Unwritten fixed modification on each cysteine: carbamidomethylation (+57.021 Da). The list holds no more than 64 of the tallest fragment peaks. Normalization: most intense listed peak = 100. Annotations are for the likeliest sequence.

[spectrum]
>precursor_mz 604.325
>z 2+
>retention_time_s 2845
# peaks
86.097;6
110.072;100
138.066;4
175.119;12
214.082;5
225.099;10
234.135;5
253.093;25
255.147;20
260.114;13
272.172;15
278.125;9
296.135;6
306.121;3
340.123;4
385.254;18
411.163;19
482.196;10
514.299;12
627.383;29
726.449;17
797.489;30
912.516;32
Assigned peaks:
110.072: imm(H)
912.516: y8
797.489: y7
627.383: y5
253.093: int. HD
255.147: y2-NH3
411.163: b4
385.254: y3
726.449: y6
272.172: y2
175.119: y1
514.299: y4
225.099: int. SH
482.196: b5
278.125: b3-H2O
86.097: imm(L/I)
296.135: b3
340.123: int. SHD
Proposed sequence: ASHDAVIEIPR
Conf.: secure
PTMs: none; Elemental formula: C52H86N16O17; Calculated monoisotopic mass: 1206.6357 Da; Bond coverage: 8 of 10; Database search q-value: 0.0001; Precursor neutral mass: 1206.635 Da; Order not fixed by the main ion series: A1-H3

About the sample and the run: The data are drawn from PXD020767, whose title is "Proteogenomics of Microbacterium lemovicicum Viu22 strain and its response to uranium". Taxon: Microbacterium sp. LEw-1055. Experimental condition: strain: Viu22. The enzyme used for digestion was trypsin. The instrument in this experiment was Q Exactive HF.